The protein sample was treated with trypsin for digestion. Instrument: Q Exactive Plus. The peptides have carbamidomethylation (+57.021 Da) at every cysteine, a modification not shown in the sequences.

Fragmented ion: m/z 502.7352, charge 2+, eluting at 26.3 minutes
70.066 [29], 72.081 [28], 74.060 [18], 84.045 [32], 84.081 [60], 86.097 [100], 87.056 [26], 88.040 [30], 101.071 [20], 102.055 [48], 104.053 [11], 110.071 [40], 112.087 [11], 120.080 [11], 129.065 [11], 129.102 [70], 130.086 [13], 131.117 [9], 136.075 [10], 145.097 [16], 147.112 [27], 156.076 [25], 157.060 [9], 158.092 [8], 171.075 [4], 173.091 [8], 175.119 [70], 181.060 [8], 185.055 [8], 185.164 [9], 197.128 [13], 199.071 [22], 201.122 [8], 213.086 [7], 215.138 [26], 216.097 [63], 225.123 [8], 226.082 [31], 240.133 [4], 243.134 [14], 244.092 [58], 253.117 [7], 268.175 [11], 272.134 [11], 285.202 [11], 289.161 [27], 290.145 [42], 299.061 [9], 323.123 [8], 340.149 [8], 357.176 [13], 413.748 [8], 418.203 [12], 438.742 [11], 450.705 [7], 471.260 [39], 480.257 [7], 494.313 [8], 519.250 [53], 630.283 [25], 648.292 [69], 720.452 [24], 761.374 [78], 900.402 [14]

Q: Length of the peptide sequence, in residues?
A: It has 8 residues.

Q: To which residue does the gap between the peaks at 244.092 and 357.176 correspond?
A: The gap equals 113.084 and corresponds to leucine or isoleucine (L/I), which has a residue mass of 113.084.

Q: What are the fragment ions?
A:
y1 +R 175.12
y2 +N 289.16
y3 +E 418.20
y4 +T 519.25
y5 +E 648.29
y6 +L 761.37
b2 +NE 244.09
b3 +L 357.18
y1-17 158.09
y2-17 272.13
y5-18 630.28
b2-18 226.08
b3-17 340.15
a1 87.06
a2 216.10
EL-28 internal 215.14
EL-18 internal 225.12
EL internal 243.13
immonium T 74.06
immonium E-18 84.05
immonium L/I 86.10
immonium E 102.06
immonium R-17 112.09

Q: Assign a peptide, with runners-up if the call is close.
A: {"NELETENR": 0.99}

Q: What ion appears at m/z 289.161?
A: The peak at m/z 289.161 is y2: the last 2 residues (NR), charge 1+.

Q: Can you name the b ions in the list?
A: b2 and b3.

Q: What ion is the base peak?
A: That peak, m/z 86.097, is immonium L/I: the immonium ion of leucine or isoleucine.

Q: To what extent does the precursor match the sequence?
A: Calc. m/z 502.7358, error -1.2 ppm.